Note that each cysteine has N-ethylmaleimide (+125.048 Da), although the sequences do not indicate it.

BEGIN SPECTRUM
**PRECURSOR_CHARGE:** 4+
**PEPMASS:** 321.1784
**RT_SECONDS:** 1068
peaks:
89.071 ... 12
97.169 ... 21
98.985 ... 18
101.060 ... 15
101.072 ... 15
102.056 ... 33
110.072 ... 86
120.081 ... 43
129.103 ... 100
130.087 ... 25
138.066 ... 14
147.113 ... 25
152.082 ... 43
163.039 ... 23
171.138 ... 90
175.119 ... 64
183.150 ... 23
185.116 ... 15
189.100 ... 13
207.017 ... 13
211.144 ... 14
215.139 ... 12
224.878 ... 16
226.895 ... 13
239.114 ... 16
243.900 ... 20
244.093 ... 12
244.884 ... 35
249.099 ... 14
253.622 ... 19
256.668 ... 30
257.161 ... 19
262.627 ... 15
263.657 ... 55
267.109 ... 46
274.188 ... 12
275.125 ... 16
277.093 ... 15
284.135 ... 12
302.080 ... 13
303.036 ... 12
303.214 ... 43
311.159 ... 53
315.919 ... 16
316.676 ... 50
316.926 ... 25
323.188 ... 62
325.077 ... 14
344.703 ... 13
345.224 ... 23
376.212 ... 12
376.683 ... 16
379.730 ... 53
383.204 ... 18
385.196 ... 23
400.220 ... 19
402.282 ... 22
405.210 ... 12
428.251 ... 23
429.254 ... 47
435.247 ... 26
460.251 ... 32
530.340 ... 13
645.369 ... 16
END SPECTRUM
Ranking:
1. HEKELDQVKR (confident)
Modifications: none
Formula: C54H92N18O18
Monoisotopic mass: 1280.6837 Da
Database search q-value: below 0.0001
Observed mass: 1280.684 Da
Order taken from the database: H1-E2, K3-E4
Peak identities: 101.072: Q immonium; 102.056: E immonium; 110.072: H immonium; 175.119: y1; 189.100: b3-H2O++; 239.114: a2; 249.099: b2-H2O; 253.622: b4-H2O++; 257.161: y4-NH3++; 262.627: b4++; 267.109: b2; 303.214: y2; 316.676: parent-H2O++++; 316.926: parent-NH3++++; 323.188: y5++; 376.683: b6++; 379.730: y6++; 402.282: y3; 435.247: y7-H2O++; 530.340: y4; 645.369: y5

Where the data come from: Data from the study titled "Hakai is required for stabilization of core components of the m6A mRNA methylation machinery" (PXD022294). Biological source: Drosophila melanogaster. Sample details: strain: S2R+; material: cells; genotype: control knockdown (lacZ dsRNA). Digestion: trypsin. Precursors were fragmented using HCD; instrument: Q Exactive Plus.